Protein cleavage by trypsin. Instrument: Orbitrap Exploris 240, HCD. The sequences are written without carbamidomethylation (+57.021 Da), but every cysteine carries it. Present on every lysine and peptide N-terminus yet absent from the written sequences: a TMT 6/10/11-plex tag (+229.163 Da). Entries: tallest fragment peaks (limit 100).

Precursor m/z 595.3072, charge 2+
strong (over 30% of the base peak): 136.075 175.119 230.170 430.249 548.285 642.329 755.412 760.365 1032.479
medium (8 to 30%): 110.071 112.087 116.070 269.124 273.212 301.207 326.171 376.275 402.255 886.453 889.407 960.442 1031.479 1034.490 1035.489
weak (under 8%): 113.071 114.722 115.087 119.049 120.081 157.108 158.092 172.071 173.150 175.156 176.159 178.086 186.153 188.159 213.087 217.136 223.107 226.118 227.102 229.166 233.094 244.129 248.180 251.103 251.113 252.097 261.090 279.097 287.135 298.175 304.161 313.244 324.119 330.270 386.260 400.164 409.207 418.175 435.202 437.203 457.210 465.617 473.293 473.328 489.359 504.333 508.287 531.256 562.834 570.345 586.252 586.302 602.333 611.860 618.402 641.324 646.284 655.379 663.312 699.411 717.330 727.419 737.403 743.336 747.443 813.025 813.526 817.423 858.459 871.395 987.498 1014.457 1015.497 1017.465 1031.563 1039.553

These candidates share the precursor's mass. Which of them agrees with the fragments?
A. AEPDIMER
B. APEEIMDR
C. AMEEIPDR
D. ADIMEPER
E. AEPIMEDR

A
Count the b and y ions that match: 13 for A, 5 for B, 4 for C, 6 for D and 7 for E.

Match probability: 99%
Fragment annotation: 112.087 [Imm-R-NH3]; 157.108 [y1-H2O]; 158.092 [y1-NH3]; 175.119 [y1]; 213.087 [int. PD]; 227.102 [int. EP]; 230.170 [cleaved tag]; 233.094 [int. ME-CO]; 261.090 [int. ME]; 273.212 [a1]; 287.135 [y2-NH3]; 301.207 [b1]; 304.161 [y2]; 326.171 [int. PDI]; 402.255 [a2]; 418.175 [y3-NH3]; 430.249 [b2]; 435.202 [y3]; 457.210 [int. PDIM]; 531.256 [y4-NH3]; 548.285 [y4]; 586.252 [int. PDIME]; 586.302 [parent-H2O 2+]; 642.329 [b4]; 646.284 [y5-NH3]; 663.312 [y5]; 727.419 [a5]; 737.403 [b5-H2O]; 743.336 [y6-NH3]; 755.412 [b5]; 760.365 [y6]; 858.459 [a6]; 871.395 [y7-H2O]; 886.453 [b6]; 889.407 [y7]; 987.498 [a7]; 1015.497 [b7]